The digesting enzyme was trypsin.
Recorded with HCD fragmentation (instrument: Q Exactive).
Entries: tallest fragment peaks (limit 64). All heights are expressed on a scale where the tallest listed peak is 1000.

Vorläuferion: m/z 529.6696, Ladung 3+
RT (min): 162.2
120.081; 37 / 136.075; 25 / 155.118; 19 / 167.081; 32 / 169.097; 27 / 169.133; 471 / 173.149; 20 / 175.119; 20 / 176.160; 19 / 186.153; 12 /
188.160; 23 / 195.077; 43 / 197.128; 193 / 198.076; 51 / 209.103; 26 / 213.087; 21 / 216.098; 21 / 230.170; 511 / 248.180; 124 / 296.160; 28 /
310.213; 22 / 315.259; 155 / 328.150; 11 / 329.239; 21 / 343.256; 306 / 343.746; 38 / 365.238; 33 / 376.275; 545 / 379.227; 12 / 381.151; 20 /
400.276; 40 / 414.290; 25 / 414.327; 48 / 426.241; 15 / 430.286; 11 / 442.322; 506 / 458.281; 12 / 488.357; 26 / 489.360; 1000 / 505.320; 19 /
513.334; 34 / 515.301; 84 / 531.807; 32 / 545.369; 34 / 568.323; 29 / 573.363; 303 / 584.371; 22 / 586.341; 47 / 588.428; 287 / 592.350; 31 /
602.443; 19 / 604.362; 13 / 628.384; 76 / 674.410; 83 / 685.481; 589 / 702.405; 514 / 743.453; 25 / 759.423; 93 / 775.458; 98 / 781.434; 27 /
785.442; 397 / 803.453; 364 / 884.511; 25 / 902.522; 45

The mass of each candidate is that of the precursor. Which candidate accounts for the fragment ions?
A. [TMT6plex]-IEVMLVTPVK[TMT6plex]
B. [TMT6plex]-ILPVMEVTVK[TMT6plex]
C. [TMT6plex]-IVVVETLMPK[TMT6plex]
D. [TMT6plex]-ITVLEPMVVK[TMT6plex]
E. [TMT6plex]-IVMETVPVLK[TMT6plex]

E fits best.

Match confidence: 99%
Explained peaks:
- internal VP-CO, 169.13
- internal VP, 197.13
- tag ion, 230.17
- internal PVL, 310.21
- a1, 315.26
- b1, 343.26
- y1, 376.28
- a2, 414.33
- b2, 442.32
- y2, 489.36
- a3, 545.37
- b3, 573.36
- y3, 588.43
- a4, 674.41
- y4, 685.48
- b4, 702.41
- a5, 775.46
- b5-H2O, 785.44
- b5, 803.45
- b6-H2O, 884.51
- b6, 902.52